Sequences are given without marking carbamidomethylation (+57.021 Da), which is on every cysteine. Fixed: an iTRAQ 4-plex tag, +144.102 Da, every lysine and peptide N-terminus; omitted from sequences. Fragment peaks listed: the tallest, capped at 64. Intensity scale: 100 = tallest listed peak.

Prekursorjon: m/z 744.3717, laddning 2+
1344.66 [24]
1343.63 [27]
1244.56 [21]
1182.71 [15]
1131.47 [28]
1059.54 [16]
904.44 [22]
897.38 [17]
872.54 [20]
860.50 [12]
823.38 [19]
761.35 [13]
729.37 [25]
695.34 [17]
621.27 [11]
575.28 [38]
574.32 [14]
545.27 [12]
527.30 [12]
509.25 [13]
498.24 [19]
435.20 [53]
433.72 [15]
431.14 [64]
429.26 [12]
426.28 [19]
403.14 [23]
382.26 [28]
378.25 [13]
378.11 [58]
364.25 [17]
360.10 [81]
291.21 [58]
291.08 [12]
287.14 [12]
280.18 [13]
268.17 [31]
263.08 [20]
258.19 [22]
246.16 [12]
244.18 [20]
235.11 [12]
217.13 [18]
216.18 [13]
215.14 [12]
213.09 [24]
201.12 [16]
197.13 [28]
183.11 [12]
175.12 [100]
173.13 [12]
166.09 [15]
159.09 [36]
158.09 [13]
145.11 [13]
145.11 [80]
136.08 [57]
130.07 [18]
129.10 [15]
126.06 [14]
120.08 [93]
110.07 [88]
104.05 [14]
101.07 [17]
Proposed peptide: VLSFFEADMER (confidence 99%)
Protein: KIF-binding protein (Kifbp, Q6ZPU9)
Assignments: 175.12 = y1; 435.20 = y3; 621.27 = y5; 897.38 = y7; 1131.47 = y9; 1244.56 = y10; 244.18 = b1; 158.09 = y1-NH3; 287.14 = y2-NH3; 426.28 = b3-H2O; 216.18 = a1; 104.05 = M immonium; 120.08 = F immonium; 145.11 = tag ion

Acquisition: Source species: Mus musculus. Sample details: material: sperm; itraq mix: Cmtm4 knockout and wild type. Protein digestion was performed with trypsin. Tandem mass spectra were obtained on Q Exactive.